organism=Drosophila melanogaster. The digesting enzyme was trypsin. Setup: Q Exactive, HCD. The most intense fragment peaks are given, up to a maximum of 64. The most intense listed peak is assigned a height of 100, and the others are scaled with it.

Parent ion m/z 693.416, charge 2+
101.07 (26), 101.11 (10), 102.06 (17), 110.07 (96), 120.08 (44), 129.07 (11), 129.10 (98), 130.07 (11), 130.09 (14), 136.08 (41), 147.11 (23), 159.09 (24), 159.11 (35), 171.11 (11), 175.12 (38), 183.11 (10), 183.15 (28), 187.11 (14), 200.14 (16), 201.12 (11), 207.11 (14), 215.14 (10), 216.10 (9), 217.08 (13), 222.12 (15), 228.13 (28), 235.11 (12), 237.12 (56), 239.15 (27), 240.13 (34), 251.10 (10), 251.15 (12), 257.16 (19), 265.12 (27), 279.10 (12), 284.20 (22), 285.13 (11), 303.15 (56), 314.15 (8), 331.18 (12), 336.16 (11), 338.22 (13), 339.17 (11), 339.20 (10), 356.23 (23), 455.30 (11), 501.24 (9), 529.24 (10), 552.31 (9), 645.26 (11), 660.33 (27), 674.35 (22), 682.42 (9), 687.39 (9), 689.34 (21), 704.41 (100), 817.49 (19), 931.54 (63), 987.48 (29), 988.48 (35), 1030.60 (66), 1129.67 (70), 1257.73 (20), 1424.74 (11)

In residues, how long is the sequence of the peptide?
12 amino acid residues.

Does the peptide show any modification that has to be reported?
No reportable modification.

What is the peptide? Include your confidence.
KQVVNIPSFVVR
Estimated confidence: 99%

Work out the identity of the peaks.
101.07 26 immonium Q
101.11 10 a1
102.06 17 none
110.07 96 none
120.08 44 immonium F
129.07 11 none
129.10 98 none
130.07 11 none
130.09 14 none
136.08 41 none
147.11 23 none
159.09 24 none
159.11 35 none
171.11 11 none
175.12 38 y1
183.11 10 none
183.15 28 none
187.11 14 none
200.14 16 none
201.12 11 none
207.11 14 none
215.14 10 none
216.10 9 none
217.08 13 none
222.12 15 none
228.13 28 none
235.11 12 none
237.12 56 none
239.15 27 b2-H2O
240.13 34 b2-NH3
251.10 10 none
251.15 12 none
257.16 19 b2
265.12 27 none
279.10 12 none
284.20 22 none
285.13 11 none
303.15 56 none
314.15 8 none
331.18 12 none
336.16 11 none
338.22 13 b3-H2O
339.17 11 none
339.20 10 b3-NH3
356.23 23 b3
455.30 11 b4
501.24 9 none
529.24 10 none
552.31 9 b5-NH3
645.26 11 none
660.33 27 none
674.35 22 none
682.42 9 b6
687.39 9 y6-NH3
689.34 21 none
704.41 100 y6
817.49 19 y7
931.54 63 y8
987.48 29 none
988.48 35 none
1030.60 66 y9
1129.67 70 y10
1257.73 20 y11
1424.74 11 none

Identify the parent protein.
Small ribosomal subunit protein uS4 (RpS9, P55935), residues 140 to 151.

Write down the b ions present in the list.
b2, b3, b4 and b6.